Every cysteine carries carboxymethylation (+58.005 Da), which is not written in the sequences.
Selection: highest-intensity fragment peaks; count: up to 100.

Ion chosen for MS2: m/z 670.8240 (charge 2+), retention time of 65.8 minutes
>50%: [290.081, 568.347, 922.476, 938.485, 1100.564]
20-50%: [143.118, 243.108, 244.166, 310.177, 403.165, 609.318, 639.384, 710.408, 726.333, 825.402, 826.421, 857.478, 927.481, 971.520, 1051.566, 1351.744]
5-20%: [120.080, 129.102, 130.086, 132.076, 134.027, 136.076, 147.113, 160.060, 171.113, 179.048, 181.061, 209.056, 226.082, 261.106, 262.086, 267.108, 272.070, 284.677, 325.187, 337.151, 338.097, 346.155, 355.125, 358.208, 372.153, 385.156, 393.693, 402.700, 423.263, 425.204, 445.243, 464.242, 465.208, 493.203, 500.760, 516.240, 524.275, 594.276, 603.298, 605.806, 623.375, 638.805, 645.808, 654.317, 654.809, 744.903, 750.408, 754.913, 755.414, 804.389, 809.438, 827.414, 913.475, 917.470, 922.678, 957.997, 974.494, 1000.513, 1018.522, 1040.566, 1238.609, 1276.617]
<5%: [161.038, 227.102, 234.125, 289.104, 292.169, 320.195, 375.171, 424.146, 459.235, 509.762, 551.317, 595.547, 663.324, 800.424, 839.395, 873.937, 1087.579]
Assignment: CQILVSDVDYK
Confidence: high
Molecular formula: C58H93N13O21S
Calculated monoisotopic mass: 1339.6330 Da
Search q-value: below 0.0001
Precursor neutral mass: 1339.633 Da
Fragment ions: y1-H2O 129.10; y1-NH3 130.09; a1 134.03; immonium Y 136.08; y1 147.11; a2 262.09; b2-H2O 272.07; b2 290.08; y2 310.18; a3 375.17; b3-H2O 385.16; b3 403.17; y3 425.20; y4 524.28; y6 726.33; y7 825.40; y8 938.49; y9 1051.57

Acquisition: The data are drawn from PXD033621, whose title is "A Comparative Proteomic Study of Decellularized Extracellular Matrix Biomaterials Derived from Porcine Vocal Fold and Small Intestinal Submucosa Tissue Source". The origin of the sample is Sus scrofa. The sample: material: vocal fold; treatment: native (not decellularized). Digestion enzyme: trypsin. Instrument used: Orbitrap Fusion.